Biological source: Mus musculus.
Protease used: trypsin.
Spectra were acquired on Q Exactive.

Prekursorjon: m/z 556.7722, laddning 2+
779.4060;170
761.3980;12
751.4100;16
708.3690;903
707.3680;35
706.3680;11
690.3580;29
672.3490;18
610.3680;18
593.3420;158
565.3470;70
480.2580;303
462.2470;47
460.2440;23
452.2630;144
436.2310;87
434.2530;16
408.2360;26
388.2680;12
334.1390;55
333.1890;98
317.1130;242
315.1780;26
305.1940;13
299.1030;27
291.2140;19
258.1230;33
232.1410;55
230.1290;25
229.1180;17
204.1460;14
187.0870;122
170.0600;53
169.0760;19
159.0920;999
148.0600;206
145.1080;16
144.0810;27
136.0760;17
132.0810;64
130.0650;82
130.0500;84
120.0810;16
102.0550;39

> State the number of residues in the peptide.
The peptide has 8 residues.

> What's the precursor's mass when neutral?
The m/z less the proton mass (1.00728), all multiplied by 2, is 1111.530 Da.

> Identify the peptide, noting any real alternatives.
(+144.10)-STFLDAWE
Confidence in the match: 99%

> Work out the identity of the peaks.
  102.0550 imm(E)
  120.0810 imm(F)
  130.0500 y1-H2O
  145.1080 cleaved tag
  148.0600 y1
  159.0920 imm(W)
  204.1460 a1
  229.1180 LD internal
  230.1290 AW-CO internal
  232.1410 b1
  258.1230 AW internal
  305.1940 a2
  315.1780 b2-H2O
  333.1890 b2
  334.1390 y2
  452.2630 a3
  462.2470 b3-H2O
  480.2580 b3
  565.3470 a4
  593.3420 b4
  690.3580 b5-H2O
  708.3690 b5
  751.4100 a6
  761.3980 b6-H2O
  779.4060 b6

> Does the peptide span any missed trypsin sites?
No missed sites.

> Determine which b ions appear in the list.
b1, b2, b3, b4, b5 and b6.

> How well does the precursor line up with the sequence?
Error in ppm: -0.8 (calculated m/z 556.7727).

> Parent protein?
Aldo-keto reductase family 1 member B7 (Akr1b7, P21300), residues 136 to 143.